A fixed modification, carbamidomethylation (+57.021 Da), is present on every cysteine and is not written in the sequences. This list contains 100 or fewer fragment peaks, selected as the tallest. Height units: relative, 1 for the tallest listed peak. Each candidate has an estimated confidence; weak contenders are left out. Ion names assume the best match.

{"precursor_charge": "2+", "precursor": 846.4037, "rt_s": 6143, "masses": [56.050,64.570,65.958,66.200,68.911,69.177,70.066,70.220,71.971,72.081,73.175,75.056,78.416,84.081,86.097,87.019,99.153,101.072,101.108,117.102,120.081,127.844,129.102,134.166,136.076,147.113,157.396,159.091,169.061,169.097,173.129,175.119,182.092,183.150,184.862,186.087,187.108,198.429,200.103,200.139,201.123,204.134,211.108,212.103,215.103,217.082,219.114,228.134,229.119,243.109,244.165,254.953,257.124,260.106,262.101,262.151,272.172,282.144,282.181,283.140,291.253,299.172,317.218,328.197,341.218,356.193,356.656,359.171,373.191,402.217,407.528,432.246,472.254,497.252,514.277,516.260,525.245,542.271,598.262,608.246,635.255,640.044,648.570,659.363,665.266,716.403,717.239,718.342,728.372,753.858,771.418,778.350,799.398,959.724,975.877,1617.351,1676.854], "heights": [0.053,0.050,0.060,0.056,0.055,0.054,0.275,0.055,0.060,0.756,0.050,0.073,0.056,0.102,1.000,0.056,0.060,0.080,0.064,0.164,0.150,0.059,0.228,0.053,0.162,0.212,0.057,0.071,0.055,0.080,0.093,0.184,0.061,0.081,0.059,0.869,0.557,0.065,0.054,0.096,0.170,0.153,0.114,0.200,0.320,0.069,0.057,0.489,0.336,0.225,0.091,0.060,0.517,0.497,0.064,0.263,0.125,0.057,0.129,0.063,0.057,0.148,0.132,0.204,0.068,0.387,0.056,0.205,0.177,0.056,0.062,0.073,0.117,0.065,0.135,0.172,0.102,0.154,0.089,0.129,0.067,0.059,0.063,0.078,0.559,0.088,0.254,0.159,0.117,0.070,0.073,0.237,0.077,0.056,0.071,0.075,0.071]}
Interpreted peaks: y1 +R at 175.12, y2 +S at 262.15, y5 +CAD at 608.25, y6 +G at 665.27, y7 +I at 778.35, y12(2+) at 718.34, y13(2+) +A at 753.86, b2 +GQ at 186.09, b3 +A at 257.12, b7 at 728.37, y3-18 at 359.17, b2-17 at 169.06, b6-17 at 598.26, APN internal at 283.14, PNFL internal at 472.25, PNFLWI internal at 771.42, imm P at 70.07, imm L/I at 86.10, imm Q at 101.07, imm F at 120.08, imm W at 159.09
Proposed peptide: GQAPNFLWIGCADSR
Reliability: 0.99
Bonds covered: 8 of 14; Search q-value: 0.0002; Protein: Carbonic anhydrase (CNAG_05144, J9VPA7); Organism: Cryptococcus neoformans; Order taken from the database: G1-Q2, P4-L7, C11-D13
Looks chimeric with: GANIWPHVCIIDLGK (2+), giving y1 at 147.11, y2 at 204.13, b3 at 243.11, y3 at 317.22, b4 at 356.19, y4 at 432.25, b5 at 542.27

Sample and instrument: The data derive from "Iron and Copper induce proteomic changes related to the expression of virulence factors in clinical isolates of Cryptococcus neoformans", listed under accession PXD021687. Derived from Cryptococcus neoformans VNI. Experimental condition: strain: clinical isolate 2807 (VNI); material: cytoplasmic protein extract of yeast cells; medium: minimal medium. Proteins were cut into peptides with trypsin. What were the spectra measured on? Q Exactive HF.